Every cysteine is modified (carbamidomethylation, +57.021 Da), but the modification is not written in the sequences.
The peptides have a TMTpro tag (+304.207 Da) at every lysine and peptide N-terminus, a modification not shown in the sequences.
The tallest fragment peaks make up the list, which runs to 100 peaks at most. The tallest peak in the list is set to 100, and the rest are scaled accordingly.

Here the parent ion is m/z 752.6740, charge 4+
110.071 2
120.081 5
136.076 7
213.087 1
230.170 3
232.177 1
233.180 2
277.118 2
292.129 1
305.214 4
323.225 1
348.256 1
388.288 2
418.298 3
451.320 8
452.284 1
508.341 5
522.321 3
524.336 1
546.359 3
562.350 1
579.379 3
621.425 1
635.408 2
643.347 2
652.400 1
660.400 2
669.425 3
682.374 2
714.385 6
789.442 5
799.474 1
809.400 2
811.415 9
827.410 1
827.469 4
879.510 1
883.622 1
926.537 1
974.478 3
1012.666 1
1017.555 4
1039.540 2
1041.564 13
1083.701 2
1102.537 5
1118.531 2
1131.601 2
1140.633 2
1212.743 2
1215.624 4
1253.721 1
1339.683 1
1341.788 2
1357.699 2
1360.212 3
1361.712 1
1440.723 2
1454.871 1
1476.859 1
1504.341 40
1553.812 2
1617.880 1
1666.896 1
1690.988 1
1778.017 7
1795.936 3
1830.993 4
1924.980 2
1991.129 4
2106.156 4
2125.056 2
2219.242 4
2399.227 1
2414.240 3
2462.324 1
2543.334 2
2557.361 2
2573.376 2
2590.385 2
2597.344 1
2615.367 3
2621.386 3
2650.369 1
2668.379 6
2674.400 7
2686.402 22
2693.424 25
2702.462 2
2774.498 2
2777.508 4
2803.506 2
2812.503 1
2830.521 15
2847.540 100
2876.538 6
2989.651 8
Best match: no peptide assigned

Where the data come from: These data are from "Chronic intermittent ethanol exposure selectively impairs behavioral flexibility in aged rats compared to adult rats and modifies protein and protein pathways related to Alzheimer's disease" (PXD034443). The sample material stems from Rattus norvegicus. Experimental condition: material: hippocampus; time: aged (70 weeks old at start); tmt mix: ethanol gavage and water gavage rats; fraction: 23. Proteins were digested with trypsin. The data come from Q Exactive HF.